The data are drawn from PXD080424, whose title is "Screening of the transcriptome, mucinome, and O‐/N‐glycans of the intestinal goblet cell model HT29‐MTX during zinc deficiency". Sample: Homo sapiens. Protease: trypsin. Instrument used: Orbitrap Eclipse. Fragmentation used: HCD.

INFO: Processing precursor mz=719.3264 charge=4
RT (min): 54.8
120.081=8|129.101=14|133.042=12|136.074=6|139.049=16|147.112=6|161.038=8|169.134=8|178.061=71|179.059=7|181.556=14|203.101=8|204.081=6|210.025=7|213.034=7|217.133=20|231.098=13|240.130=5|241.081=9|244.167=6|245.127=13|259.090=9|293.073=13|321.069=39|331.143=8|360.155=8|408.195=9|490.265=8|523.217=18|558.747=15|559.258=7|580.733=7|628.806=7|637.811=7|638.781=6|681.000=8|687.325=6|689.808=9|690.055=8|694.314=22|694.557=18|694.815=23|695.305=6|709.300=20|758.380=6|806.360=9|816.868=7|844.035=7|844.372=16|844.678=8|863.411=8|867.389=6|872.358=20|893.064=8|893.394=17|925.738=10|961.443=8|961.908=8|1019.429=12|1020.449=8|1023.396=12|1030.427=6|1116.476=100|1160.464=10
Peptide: VPFDAATLHTSTAMAAQHGMDDDGTGQK selected as M+1
Confidence: low, 55%
Close rivals: none
Peaks accounted for:
* 120.081 = imm. F
* 129.101 = y1-H2O+
* 147.112 = y1+
* 169.134 = a2+
* 490.265 = y5+
* 580.733 = y11++
* 844.035 = y25+++
* 844.372 = y25+++ iso1
* 893.064 = y26+++
* 893.394 = y26+++ iso1
* 1023.396 = y10+
* 1160.464 = y11+